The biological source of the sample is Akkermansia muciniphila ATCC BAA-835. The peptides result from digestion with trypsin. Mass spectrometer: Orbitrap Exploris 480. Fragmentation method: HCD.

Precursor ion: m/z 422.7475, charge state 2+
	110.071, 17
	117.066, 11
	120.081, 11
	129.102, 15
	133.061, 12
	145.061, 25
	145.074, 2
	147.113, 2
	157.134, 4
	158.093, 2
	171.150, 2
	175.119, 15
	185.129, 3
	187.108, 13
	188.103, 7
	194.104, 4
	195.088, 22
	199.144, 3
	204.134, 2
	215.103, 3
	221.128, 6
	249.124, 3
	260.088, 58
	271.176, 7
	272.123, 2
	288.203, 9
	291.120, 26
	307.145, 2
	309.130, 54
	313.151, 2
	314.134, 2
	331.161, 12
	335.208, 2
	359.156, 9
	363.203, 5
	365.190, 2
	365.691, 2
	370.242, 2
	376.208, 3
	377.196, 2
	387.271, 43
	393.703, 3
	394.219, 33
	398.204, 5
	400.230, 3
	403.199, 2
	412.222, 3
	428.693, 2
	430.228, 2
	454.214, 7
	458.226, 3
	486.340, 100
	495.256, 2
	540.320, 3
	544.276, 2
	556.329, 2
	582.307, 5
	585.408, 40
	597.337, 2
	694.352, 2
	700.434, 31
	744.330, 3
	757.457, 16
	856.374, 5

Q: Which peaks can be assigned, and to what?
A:
175.12,y1
288.20,y2
387.27,y3
486.34,y4
585.41,y5
700.43,y6
757.46,y7
145.06,b2
260.09,b3
359.16,b4
458.23,b5
158.09,y1-NH3
271.18,y2-NH3
370.24,y3-NH3
117.07,a2
331.16,a4
430.23,a5
171.15,internal VV-CO
187.11,internal DV-CO
199.14,internal VV
215.10,internal DV
272.12,internal GDV

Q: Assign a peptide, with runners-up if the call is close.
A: SGDVVVIR
Certainty: confident, 99%